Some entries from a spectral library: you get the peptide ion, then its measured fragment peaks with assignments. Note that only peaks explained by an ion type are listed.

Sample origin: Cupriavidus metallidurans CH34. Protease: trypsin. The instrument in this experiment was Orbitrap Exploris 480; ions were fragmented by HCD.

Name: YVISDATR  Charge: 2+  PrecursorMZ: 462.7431
136.075 999 imm Y
145.097 28 internal AT-CO
158.091 37 y1-NH3
159.076 27 internal DA-CO
173.093 34 internal AT
175.119 165 y1
185.165 28 internal VI-CO
187.071 27 internal DA
201.123 31 internal IS
213.162 19 internal VI
235.144 739 a2
259.139 43 y2-NH3
263.139 191 b2
316.152 20 internal ISD
329.196 22 y3-H2O
330.178 21 y3-NH3
347.203 290 y3
445.202 22 y4-NH3
531.248 17 y5-H2O
549.261 372 y5
644.340 27 y6-H2O
662.346 739 y6
761.413 102 y7
Probability correct: 0.99

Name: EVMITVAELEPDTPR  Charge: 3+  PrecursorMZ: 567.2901
158.093 52 y1-NH3
175.119 326 y1
187.145 50 internal IT-CO
197.129 86 internal IT-H2O
201.086 73 internal AE
201.123 999 a2
213.087 68 internal PD
215.139 96 internal IT
229.118 789 b2
243.135 76 internal EL
255.146 91 y2-NH3
272.170 123 y2
293.154 210 y5++
300.155 81 internal VAE
360.157 65 b3
373.220 279 y3
488.241 125 y4
556.280 104 b5-H2O
585.298 719 y5
696.331 59 y6-H2O
714.340 102 y6
827.424 94 y7
1027.510 63 y9
Probability correct: 0.99